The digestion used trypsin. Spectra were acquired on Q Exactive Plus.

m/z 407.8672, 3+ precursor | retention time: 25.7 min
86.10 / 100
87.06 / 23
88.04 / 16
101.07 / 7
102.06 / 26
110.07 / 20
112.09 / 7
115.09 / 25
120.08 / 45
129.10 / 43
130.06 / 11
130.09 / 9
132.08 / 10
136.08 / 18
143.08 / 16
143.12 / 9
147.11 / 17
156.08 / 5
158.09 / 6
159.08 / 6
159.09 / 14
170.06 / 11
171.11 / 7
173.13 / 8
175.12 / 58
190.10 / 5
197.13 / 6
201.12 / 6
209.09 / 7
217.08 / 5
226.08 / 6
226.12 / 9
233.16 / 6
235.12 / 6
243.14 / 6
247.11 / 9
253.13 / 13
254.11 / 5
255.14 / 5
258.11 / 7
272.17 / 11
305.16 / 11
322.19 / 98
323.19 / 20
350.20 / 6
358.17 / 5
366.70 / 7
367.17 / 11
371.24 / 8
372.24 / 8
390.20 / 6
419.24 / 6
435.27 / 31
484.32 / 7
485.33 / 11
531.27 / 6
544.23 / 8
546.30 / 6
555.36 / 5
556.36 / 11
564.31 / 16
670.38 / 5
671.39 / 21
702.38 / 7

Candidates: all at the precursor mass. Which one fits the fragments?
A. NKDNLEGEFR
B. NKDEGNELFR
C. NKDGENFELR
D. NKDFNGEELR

NKDEGNELFR, option B. b and y ions matched: 5 for A, 7 for B, 5 for C and 5 for D.

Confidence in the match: 0.98
Assignments: y1 175.12, y2 322.19, y3 435.27, y4 564.31, b2 243.14, b3 358.17, b5 544.23, y1-NH3 158.09, y2-NH3 305.16, y4-H2O 546.30, b2-NH3 226.12, a1 87.06, int. ELF 390.20, Imm-L/I 86.10, Imm-D 88.04, Imm-E 102.06, Imm-R-NH3 112.09, Imm-F 120.08